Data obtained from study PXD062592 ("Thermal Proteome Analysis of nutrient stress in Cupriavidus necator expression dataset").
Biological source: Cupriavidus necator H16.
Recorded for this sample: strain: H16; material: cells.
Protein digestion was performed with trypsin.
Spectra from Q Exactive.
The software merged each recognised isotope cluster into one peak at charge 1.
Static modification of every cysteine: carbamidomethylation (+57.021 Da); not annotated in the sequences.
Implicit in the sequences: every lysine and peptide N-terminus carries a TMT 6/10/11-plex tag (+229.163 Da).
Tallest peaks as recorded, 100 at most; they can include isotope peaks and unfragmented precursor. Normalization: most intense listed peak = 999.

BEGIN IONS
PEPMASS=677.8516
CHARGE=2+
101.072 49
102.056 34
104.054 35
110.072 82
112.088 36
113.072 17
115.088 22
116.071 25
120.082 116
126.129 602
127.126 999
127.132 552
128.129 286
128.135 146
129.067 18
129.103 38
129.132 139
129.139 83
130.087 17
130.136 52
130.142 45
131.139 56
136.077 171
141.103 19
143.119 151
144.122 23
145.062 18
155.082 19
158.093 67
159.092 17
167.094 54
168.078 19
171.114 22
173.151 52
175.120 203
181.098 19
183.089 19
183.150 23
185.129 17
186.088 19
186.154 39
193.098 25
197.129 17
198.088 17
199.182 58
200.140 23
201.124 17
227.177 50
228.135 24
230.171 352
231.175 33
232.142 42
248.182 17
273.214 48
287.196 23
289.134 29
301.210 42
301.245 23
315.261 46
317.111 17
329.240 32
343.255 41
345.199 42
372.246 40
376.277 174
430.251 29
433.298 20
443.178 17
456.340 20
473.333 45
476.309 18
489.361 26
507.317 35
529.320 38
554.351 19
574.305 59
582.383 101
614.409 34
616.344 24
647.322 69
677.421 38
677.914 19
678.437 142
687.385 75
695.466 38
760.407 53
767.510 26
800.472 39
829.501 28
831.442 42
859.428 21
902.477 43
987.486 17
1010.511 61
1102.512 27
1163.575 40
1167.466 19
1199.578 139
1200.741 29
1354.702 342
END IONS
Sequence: DSSQIAAFMR - confident
PTMs: only the fixed ones | Chemical formula: C55[13C]4H96N15[15N]O18S | Monoisotopic mass: 1353.6914 Da | Precursor mass error: -2.0 ppm | Share of listed intensity explained: 61% | Protein: Acetoacetate--CoA ligase (H16_A2860, Q0K7T4) | Residues the ladder does not order: S2-Q4, F8-M9
Fragment annotation: 127.126 reporter ion | 126.129 reporter ion | 127.132 reporter ion | 230.171 intact tag | 1354.702 parent | 128.129 reporter ion | 175.120 y1 | 128.135 reporter ion | 129.132 reporter ion | 120.082 imm(F) | 129.139 reporter ion | 647.322 b4 | 158.093 y1-NH3 | 1010.511 y9 | 131.139 reporter ion | 760.407 b5 | 130.136 reporter ion | 101.072 imm(Q) | 130.142 reporter ion | 902.477 b7 | 831.442 b6 | 345.199 b1 | 1163.575 b9-NH3 | 112.088 imm(R-NH3) | 104.054 imm(M) | 231.175 intact tag M+1 | 289.134 y2-NH3